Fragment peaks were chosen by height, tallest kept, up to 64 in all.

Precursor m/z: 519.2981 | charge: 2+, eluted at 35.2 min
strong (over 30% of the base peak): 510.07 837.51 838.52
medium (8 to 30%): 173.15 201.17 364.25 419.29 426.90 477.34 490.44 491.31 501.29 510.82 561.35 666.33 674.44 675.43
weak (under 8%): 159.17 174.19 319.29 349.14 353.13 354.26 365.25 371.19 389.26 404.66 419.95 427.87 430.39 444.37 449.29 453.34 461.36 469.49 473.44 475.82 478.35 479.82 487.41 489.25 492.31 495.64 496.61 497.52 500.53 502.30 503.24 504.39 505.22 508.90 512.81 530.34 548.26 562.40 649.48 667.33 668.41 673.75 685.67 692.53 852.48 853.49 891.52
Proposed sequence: SLYIATIEK (prob. 0.99)
Formula: C48H80N10O15; Precursor error: +1.1 ppm; Explained intensity: 67%; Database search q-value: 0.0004; Neutral mass: 1036.582 Da
Peaks accounted for: 837.51 y7+ | 838.52 y7+ 13C | 510.07 parent-H2O++ | 674.44 y6+ | 173.15 a2+ | 561.35 y5+ | 201.17 b2+ | 364.25 b3+ | 490.44 y4+ | 419.29 y7++ | 477.34 b4+ | 675.43 y6+ 13C | 548.26 b5+ | 562.40 y5+ 13C | 891.52 b8+ | 475.82 y8++ | 478.35 b4+ 13C | 389.26 y3+ | 530.34 b5-H2O+ | 365.25 b3+ 13C | 449.29 a4+ | 649.48 b6+

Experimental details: Conditions of this sample: run type: standard; material: synthetic tryptic peptide pool. Acquired on Orbitrap Fusion ETD with CID. Fragments were measured at unit resolution, so match them within 0.5 m/z. Material: synthetic peptides.